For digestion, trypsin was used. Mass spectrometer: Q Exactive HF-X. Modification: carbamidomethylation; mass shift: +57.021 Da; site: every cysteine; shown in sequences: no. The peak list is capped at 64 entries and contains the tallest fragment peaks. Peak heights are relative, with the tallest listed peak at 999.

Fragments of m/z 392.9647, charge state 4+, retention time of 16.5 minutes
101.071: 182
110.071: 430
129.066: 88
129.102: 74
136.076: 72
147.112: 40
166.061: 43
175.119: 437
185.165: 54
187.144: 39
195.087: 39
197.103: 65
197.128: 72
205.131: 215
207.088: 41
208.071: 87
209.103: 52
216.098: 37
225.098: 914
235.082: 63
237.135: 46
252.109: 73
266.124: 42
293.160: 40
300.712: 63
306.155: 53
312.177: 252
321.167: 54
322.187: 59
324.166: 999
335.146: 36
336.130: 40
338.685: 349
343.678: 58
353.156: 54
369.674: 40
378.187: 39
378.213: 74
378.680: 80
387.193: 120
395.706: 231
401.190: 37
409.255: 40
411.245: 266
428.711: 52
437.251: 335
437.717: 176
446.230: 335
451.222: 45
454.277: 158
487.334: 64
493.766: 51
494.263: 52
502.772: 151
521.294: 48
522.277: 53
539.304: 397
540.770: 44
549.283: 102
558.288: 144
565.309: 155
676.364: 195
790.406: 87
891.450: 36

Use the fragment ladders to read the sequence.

Precursor m/z = 392.9647, charge = 4+, neutral mass = 1567.830 Da.

y ions in order from the C-terminus, measured from water plus a proton (19.018):
y1 175.119: +156.101 = R
y2 312.177: +137.058 = H
y3 411.245: +99.068 = V
y4 539.304: +128.059 = Q
y5 676.364: +137.060 = H
y6 790.406: +114.042 = N
y7 891.450: +101.044 = T
Remaining mass between the last y ion and MH+: 677.39 = an unassigned stretch

b series, reading in from the N-terminus, initial value a proton (1.007):
b2 225.098: +224.091 = perhaps H + S (order unknown)
b3 324.166: +99.068 = V
b4 437.251: +113.085 = L/I
b5 565.309: +128.058 = Q

From b 565.309, y 891.450 and the neutral mass: 113.09 = L/I

Partial sequence: {224.091}VLQLTNHQVHR. Each L may be isoleucine.

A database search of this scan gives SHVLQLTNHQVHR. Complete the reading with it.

224.091 Da is SH, whose residues add up to 224.091.
Total: 1567.833 Da calculated, 1567.830 Da from the precursor.

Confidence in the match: very high, 99%
Peaks accounted for: 101.071 = imm(Q), 110.071 = imm(H), 175.119 = y1, 197.103 = a2, 207.088 = b2-H2O, 216.098 = int(TN), 225.098 = b2, 237.135 = int(HV), 252.109 = int(NH), 266.124 = int(HQ), 306.155 = b3-H2O, 312.177 = y2, 324.166 = b3, 335.146 = int(TNH-H2O), 338.685 = y5^2, 353.156 = int(TNH), 387.193 = y6-NH3^2, 395.706 = y6^2, 409.255 = a4, 411.245 = y3, 437.251 = b4, 437.717 = y7-NH3^2, 446.230 = y7^2, 493.766 = y8-H2O^2, 494.263 = y8-NH3^2, 502.772 = y8^2, 521.294 = y4-H2O, 522.277 = y4-NH3, 539.304 = y4, 558.288 = y9-NH3^2, 565.309 = b5, 676.364 = y5, 790.406 = y6, 891.450 = y7